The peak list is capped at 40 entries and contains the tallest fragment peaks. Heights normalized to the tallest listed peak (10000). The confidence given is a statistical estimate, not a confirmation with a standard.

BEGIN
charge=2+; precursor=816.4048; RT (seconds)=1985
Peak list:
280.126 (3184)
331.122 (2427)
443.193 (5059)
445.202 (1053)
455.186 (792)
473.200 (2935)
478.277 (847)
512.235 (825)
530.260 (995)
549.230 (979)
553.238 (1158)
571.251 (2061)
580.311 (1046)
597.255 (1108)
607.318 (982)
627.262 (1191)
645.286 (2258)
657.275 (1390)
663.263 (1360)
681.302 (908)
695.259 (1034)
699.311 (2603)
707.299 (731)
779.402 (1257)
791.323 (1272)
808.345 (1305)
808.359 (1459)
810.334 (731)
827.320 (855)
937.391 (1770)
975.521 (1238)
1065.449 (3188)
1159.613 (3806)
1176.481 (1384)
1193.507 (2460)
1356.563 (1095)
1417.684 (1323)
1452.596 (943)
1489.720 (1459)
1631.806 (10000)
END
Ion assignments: {"331.12": "internal ASGD", "445.20": "a6+", "455.19": "b6-H2O+", "473.20": "b6+", "478.28": "y4+", "580.31": "y11++", "607.32": "y5+", "657.28": "b8+", "779.40": "y7+", "975.52": "y9+", "1159.61": "y11+", "1489.72": "y15+", "1631.81": "prec+"}
Top hit: AAASGDPSPVTAEGVFR (90%)
Modified residues: none; Formula: C70H110N20O25; Calculated monoisotopic mass: 1630.7951 Da; Error: -0.0 ppm; Bonds covered: 6 of 16; Protein: Glutamate dehydrogenase/leucine dehydrogenase (CCNA_02164, A0A0H3CBC2); Residues: 140-156; Measured neutral mass: 1630.795 Da

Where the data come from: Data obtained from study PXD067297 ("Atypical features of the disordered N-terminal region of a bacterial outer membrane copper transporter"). Sample origin: Caulobacter vibrioides NA1000. The sample: strain: NA1000; medium: PYE. Protease used: trypsin. Acquisition was done on timsTOF Pro.